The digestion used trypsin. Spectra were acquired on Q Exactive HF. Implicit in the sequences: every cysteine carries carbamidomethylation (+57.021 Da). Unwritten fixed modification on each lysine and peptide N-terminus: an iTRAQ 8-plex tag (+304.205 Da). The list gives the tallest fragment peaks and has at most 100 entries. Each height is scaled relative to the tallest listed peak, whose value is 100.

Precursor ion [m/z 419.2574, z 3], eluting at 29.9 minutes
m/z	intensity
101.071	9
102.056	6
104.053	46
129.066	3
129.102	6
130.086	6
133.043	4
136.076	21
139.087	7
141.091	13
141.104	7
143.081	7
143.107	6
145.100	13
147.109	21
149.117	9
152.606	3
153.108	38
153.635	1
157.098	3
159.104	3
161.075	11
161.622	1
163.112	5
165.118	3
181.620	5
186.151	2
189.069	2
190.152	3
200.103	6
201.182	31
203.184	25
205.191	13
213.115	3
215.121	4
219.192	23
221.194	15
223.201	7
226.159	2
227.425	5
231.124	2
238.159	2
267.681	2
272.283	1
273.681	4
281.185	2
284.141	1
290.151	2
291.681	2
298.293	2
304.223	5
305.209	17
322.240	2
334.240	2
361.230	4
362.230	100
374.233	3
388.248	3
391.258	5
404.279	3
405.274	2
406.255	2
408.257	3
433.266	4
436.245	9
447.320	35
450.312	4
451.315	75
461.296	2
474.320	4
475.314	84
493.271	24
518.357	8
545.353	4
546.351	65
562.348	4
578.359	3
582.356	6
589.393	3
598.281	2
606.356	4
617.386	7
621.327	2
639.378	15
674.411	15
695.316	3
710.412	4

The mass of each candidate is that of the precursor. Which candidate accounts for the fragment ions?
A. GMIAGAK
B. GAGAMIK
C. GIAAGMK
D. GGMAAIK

GIAAGMK (C).

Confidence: 0.99
What each peak is:
m/z 451.315: y1
m/z 226.159: y1++
m/z 582.356: y2
m/z 291.681: y2++
m/z 639.378: y3
m/z 710.412: y4
m/z 362.230: b1
m/z 475.314: b2
m/z 546.351: b3
m/z 617.386: b4
m/z 674.411: b5
m/z 334.240: a1
m/z 447.320: a2
m/z 518.357: a3
m/z 589.393: a4
m/z 101.071: AG-CO internal
m/z 129.066: AG internal
m/z 143.081: AA internal
m/z 161.075: GM-CO internal
m/z 189.069: GM internal
m/z 200.103: AAG internal
m/z 104.053: imm. M
m/z 305.209: tag ion